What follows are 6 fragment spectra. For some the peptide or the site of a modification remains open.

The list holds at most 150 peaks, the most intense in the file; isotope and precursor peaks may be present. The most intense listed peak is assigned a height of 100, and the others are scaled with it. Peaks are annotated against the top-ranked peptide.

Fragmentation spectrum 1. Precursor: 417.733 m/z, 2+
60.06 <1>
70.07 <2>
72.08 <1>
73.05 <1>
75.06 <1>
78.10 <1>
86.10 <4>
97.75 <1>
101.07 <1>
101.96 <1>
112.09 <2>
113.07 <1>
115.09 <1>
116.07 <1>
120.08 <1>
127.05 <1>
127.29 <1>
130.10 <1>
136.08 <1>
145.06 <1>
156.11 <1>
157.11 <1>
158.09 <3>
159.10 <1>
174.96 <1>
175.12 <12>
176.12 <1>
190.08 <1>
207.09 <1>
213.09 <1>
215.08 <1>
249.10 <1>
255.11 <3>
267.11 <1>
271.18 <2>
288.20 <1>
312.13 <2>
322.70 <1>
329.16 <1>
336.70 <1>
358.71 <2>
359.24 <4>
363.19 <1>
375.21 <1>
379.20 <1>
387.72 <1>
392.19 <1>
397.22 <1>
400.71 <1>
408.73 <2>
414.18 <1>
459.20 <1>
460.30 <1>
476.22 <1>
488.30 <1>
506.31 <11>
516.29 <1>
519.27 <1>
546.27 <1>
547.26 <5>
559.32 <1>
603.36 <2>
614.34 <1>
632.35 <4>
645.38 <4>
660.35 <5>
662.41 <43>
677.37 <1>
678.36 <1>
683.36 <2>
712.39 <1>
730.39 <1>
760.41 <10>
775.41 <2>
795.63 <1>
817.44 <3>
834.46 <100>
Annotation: 175.12 y1, 288.20 y2, 678.36 y6, 547.26 b5, 660.35 b6, 157.11 y1-18, 158.09 y1-17, 271.18 y2-17, 519.27 a5, 632.35 a6, 408.73 prec-18^2, 834.46 prec, 86.10 immonium L/I, 112.09 immonium R-17, 120.08 immonium F, 159.10 y1-17 M+1, 176.12 y1 M+1
Sequence: RFGADIR, probability 90%

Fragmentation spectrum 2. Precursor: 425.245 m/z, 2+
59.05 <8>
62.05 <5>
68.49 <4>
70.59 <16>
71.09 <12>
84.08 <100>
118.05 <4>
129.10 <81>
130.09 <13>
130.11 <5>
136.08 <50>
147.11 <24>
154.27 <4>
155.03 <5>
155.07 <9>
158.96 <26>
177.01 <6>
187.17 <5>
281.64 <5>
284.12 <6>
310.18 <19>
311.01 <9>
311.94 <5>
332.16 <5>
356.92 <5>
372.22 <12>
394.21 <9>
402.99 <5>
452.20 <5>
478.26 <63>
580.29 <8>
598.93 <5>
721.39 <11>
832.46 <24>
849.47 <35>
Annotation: 147.11 y1, 310.18 y2, 478.26 y4, 721.39 y6, 372.22 b3, 129.10 y1-18, 130.09 y1-17, 284.12 internal-DPA, 332.16 internal-PAY, 84.08 immonium K-17, 136.08 immonium Y, 130.11 y1-18 M+1
Sequence: KKDPAYK, probability 90%

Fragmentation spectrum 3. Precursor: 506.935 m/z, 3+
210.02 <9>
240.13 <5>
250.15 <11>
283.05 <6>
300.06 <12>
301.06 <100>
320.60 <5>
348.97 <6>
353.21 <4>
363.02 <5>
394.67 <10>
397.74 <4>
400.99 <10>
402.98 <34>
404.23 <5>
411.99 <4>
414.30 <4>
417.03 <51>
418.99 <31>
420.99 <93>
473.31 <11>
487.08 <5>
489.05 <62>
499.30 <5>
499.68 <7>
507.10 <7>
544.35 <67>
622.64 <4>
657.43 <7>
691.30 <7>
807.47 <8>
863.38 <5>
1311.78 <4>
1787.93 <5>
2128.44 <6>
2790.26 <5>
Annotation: 473.31 y4, 544.35 y5, 657.43 y6, 691.30 b6, 394.67 b7-17^2
Sequence: DAKDFNNGIAVVQK, probability 90%

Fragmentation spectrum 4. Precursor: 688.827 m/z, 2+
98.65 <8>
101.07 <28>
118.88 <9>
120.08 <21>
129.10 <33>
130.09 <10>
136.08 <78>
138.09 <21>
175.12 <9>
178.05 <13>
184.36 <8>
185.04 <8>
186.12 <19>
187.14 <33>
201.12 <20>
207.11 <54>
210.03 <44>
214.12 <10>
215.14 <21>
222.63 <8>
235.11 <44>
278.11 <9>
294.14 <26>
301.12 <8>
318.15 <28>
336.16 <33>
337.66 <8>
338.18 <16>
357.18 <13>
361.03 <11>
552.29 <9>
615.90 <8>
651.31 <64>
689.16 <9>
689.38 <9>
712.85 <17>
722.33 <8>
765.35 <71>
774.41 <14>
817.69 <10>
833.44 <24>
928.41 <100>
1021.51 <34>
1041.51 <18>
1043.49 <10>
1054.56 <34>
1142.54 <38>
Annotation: 175.12 y1, 338.18 y2, 651.31 y5, 765.35 y6, 928.41 y7, 1041.51 y8, 1142.54 y9, 235.11 b2, 336.16 b3, 318.15 b3-18, 207.11 a2, 187.14 internal-TL-28, 215.14 internal-TL, 278.11 internal-YN, 136.08 immonium Y
Sequence: YATLYNPSEYR, probability 99%

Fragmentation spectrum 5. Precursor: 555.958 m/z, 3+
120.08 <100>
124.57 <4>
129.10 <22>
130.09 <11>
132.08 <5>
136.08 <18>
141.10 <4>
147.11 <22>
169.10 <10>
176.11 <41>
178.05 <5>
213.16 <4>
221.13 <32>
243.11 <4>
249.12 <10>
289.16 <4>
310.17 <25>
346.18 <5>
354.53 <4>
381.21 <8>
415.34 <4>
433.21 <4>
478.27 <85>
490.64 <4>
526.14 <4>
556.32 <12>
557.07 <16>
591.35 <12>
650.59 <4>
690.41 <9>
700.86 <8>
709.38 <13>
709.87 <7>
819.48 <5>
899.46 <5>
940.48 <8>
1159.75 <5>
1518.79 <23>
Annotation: 147.11 y1, 310.17 y2, 381.21 y3, 478.27 y4, 591.35 y5, 690.41 y6, 709.38 y12^2, 1518.79 y13, 249.12 b2, 129.10 y1-18, 130.09 y1-17, 700.86 y12-17^2, 221.13 a2, 141.10 internal-PA-28, 169.10 internal-PA, 213.16 internal-VL, 243.11 internal-NQ, 120.08 immonium F, 136.08 immonium Y
Sequence: FTNQDNKQVLPAYK, probability 99%

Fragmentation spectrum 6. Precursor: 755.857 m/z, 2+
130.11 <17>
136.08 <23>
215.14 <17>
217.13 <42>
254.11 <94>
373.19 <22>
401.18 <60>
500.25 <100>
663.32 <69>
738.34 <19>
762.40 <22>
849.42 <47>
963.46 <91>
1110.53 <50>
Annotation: 1110.53 y8, 401.18 b3, 373.19 a3, 136.08 immonium Y
Sequence: DREGEWKYYHK, probability 60%

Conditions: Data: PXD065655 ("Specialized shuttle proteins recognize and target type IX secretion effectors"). The specimen is from Flavobacterium johnsoniae. The study asks which PorP/SprF-like shuttle proteins recognize Type B C-terminal domains (CTDs) of type IX secretion substrates in Flavobacterium johnsoniae. Strains producing sfGFP fused to various CTDs, or periplasmic sfGFP as a control, were cross-linked and anti-GFP pull-downs were analysed by label-free quantitative proteomics, with three biological replicates each injected three times. Digested with trypsin. The mass spectrometer was Q Exactive Plus. Charge deconvolution was applied to those fragments whose charge was readable.